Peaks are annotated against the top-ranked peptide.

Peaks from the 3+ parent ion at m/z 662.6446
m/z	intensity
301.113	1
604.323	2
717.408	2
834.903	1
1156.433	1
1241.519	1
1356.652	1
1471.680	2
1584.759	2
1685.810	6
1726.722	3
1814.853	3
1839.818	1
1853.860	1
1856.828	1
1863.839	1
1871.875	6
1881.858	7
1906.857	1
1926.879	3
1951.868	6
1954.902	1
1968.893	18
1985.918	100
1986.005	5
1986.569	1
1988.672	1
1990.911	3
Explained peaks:
mz,ion
604.323,y5
717.408,y6 +L
1471.680,y13
1584.759,y14 +L
1685.810,y15 +T
1814.853,y16 +E
1871.875,y17 +G
301.113,b3 +NGE
1156.433,b11
1726.722,b16
1839.818,b17 +L
834.903,y15-NH3 2+
1853.860,y17-H2O
1985.918,p
Suggested sequence: NGETLDSISSNLLETNLK plus a calcium ion in place of two protons (+37.947 Da), site not determined, probability 90%
Protein: Laccase BP76 (A0A0S3AND7) | Residues: 562-579 | Observed mass: 1984.912 Da

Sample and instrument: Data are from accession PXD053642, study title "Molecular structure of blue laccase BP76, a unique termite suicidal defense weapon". Organism of origin: Neocapritermes taracua. The sample: material: purified blue laccase BP76 protein; extract: LysC and trypsin digest. The peptides result from digestion with trypsin. Spectra from timsTOF SCP.